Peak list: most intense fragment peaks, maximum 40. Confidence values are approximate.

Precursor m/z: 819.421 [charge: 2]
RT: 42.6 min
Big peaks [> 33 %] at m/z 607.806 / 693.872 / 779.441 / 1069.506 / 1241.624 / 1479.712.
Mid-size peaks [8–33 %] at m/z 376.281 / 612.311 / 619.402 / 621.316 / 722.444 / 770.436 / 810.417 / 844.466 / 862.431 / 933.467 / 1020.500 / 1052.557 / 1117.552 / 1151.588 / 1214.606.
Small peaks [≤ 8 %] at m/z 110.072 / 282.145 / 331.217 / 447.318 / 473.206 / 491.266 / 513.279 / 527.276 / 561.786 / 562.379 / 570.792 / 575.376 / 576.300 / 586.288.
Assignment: (+229.16)-Y(+79.97)IGSADFQAK(+229.16), secure
Modifications: a TMT 6/10/11-plex tag on the N-terminus, phosphorylation on Y1 and a TMT 6/10/11-plex tag on K10
Monoisotopic mass: 1636.8268 Da
Matched intensity: 19%
Bond coverage: 6 of 9
Protein: G-protein coupled receptor 176 (GPR176, Q14439)
Location: 394-403
Organism: Homo sapiens
Observed mass: 1636.827 Da
Order not fixed by the main ion series: G3-D6
Fragment matches: y1 376.281, y2 447.318, b1 473.206, y3 575.376, b2 586.288, y4 722.444, prec-H3PO4++ 770.436, prec-H2O++ 810.417, y8 1052.557

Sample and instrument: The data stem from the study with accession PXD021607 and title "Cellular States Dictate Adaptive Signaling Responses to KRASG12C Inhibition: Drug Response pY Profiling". The sample analysed here came from Homo sapiens. Sample details: material: KRAS G12C lung cancer cell lines; genotype: KRAS G12C; extract: phosphotyrosine peptide enrichment (anti-pY-1000 and IMAC). The protease here was trypsin. Which instrument? Q Exactive.